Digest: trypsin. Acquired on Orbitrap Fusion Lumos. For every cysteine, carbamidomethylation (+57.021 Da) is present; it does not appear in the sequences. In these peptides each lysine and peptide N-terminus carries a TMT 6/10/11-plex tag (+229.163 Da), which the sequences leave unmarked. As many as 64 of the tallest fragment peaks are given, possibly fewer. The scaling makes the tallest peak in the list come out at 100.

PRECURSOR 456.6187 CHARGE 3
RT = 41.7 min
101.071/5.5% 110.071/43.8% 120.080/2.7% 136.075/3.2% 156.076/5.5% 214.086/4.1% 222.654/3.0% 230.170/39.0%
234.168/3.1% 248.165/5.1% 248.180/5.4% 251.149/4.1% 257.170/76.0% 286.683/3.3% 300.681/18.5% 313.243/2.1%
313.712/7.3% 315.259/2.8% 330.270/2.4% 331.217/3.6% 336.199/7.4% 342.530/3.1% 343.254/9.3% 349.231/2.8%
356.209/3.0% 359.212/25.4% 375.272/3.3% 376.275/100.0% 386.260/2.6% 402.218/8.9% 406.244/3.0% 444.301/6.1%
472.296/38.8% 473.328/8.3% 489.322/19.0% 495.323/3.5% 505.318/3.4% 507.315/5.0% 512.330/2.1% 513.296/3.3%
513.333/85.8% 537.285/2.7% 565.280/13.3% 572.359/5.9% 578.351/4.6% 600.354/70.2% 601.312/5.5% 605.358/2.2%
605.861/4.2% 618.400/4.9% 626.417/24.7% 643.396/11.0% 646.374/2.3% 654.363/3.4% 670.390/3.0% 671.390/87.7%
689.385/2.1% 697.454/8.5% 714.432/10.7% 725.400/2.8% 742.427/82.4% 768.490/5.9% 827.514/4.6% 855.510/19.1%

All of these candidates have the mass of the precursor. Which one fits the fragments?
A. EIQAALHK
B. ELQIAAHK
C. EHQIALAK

EIQAALHK, labeled A. The counts of b and y ions that match are 15 for A, 9 for B and 3 for C.

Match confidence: 99%
Ions assigned: 101.07 immonium Q, 110.07 immonium H, 230.17 cleaved tag, 251.15 internal LH, 257.17 y2^2, 313.71 y3^2, 331.22 a1, 349.23 y4^2, 359.21 b1, 376.28 y1, 444.30 a2, 472.30 b2, 495.32 y2-H2O, 505.32 y7^2, 513.33 y2, 572.36 a3, 600.35 b3, 626.42 y3, 643.40 a4, 654.36 b4-NH3, 671.39 b4, 697.45 y4, 714.43 a5, 725.40 b5-NH3, 742.43 b5, 768.49 y5, 827.51 a6, 855.51 b6